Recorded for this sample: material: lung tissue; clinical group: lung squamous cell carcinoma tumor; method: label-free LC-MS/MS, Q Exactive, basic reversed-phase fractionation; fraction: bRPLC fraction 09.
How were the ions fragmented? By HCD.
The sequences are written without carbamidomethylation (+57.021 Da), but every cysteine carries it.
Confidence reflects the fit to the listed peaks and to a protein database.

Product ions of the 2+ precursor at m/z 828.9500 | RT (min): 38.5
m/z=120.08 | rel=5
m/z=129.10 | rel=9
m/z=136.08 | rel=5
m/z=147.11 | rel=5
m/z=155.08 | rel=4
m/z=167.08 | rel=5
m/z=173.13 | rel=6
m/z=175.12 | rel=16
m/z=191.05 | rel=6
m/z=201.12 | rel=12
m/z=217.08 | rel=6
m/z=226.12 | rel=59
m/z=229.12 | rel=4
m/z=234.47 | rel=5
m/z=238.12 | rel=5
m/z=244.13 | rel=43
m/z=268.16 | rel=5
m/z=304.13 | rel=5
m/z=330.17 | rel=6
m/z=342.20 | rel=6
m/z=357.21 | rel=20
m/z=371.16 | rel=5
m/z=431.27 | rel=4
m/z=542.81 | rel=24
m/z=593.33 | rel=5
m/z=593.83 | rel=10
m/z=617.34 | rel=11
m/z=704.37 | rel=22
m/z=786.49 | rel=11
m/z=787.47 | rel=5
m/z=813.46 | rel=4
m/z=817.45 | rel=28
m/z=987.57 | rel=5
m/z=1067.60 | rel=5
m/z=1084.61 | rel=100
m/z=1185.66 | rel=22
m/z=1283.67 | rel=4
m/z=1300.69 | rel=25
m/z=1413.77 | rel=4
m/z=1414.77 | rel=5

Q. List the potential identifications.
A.
1. (carb)-SIIDTPGILSGEKQR [99%]

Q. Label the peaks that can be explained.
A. {"internal PG": 155.08, "internal LS-CO": 173.13, "y1": 175.12, "internal LS": 201.12, "internal DT": 217.08, "b2-H2O": 226.12, "internal ID": 229.12, "b2": 244.13, "internal PGI": 268.16, "internal IDT": 330.17, "internal IID": 342.20, "b3": 357.21, "internal DTPG": 371.16, "y3": 431.27, "y10++": 542.81, "y11++": 593.33, "y5": 617.34, "y6": 704.37, "y7": 817.45, "y10": 1084.61, "y11": 1185.66, "y12-NH3": 1283.67, "y12": 1300.69, "y13": 1413.77, "y13 13C": 1414.77}

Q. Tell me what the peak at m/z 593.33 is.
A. The signal at m/z 593.33 corresponds to y11++, namely the last 11 residues (TPGILSGEKQR), charge 2+.

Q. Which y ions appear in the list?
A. y1, y3, y5, y6, y7, y10, y11, y12 and y13.